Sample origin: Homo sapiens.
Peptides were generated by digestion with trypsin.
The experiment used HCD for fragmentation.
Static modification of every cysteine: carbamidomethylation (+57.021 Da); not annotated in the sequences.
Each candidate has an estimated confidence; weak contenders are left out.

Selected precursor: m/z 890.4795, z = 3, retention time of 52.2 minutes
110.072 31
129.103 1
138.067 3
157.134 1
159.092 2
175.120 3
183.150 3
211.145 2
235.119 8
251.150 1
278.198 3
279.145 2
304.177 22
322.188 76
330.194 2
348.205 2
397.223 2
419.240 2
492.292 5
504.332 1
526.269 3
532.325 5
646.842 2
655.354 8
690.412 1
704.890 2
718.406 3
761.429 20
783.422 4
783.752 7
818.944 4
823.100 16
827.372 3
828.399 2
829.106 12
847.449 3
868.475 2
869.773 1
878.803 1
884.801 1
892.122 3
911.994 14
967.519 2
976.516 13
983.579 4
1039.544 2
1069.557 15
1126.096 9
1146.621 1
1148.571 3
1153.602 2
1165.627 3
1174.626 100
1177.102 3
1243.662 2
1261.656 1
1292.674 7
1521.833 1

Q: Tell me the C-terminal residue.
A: That is arginine (R).

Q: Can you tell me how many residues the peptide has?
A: Peptide length = 24 residues.

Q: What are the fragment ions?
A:
* 175.120 = y1 +R
* 983.579 = y8
* 492.292 = y8^2+
* 655.354 = y12^2+
* 704.890 = y13^2+ +V
* 761.429 = y14^2+ +L
* 818.944 = y15^2+ +D
* 868.475 = y16^2+ +V
* 911.994 = y17^2+ +S
* 976.516 = y18^2+ +E
* 1069.557 = y19^2+ +W
* 1126.096 = y20^2+ +L
* 1174.626 = y21^2+ +P
* 783.422 = y21^3+
* 829.106 = y22^3+ +H
* 322.188 = b3 +ALH
* 419.240 = b4 +P
* 532.325 = b5 +L
* 718.406 = b6 +W
* 847.449 = b7 +E
* 1148.571 = b10 +SVD
* 1261.656 = b11 +L
* 1292.674 = y12-17
* 646.842 = y12-17^2+
* 967.519 = y18-18^2+
* 1165.627 = y21-18^2+
* 304.177 = b3-18
* 157.134 = a2
* 504.332 = a5
* 690.412 = a6
* 884.801 = p-17^3+
* 183.150 = PL-28 internal
* 211.145 = PL internal
* 235.119 = HP internal
* 251.150 = LH internal
* 348.205 = LHP internal
* 397.223 = PLW internal
* 526.269 = PLWE internal
* 110.072 = Imm-H
* 159.092 = Imm-W
* 783.752 = y21^3+ isotope

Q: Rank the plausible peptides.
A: ALHPLWESVDLVPGGDRQSPINIR
Match confidence: near certain, 99%
Lower-ranked matches: none